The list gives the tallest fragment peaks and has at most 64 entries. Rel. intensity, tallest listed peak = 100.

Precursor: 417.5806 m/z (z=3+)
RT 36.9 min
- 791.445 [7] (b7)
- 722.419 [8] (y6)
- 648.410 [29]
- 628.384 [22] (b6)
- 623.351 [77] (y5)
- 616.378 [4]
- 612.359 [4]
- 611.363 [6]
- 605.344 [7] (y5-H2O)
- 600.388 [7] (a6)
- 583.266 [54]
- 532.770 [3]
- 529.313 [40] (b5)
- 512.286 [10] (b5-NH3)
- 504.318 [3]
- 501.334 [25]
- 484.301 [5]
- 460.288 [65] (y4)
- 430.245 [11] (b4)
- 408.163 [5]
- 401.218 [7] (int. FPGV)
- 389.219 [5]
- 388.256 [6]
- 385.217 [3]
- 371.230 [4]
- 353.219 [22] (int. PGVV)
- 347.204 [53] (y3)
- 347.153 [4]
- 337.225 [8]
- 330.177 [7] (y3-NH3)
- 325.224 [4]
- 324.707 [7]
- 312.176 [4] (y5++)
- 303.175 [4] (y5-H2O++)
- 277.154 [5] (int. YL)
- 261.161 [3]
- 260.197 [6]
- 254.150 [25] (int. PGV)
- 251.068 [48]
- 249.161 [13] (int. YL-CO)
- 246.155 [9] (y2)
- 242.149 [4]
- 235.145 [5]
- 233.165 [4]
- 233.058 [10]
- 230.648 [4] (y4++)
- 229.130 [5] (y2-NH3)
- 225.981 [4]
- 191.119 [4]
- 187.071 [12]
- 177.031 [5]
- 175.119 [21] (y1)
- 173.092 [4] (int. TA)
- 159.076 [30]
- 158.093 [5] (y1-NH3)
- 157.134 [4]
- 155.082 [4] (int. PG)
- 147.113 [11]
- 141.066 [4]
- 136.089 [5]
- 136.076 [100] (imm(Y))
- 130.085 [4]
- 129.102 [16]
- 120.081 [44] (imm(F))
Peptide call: KFPGVVYLTAR (prob. 99%)
Molecular formula: C60H95N15O14 | Theoretical neutral mass: 1249.7183 Da | Share of listed intensity explained: 62% | Bonds covered: 7 of 10 | Residues whose order the peaks leave open: K1-G4

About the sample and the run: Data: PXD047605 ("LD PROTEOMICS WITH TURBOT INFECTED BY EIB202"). The biological material was derived from Scophthalmus maximus. Conditions of this sample: material: liver lipid droplets; time: 48 hours post-injection; treatment: PBS injection (control). The digestion used trypsin. For these measurements the instrument was Q Exactive HF and fragmentation was done by HCD.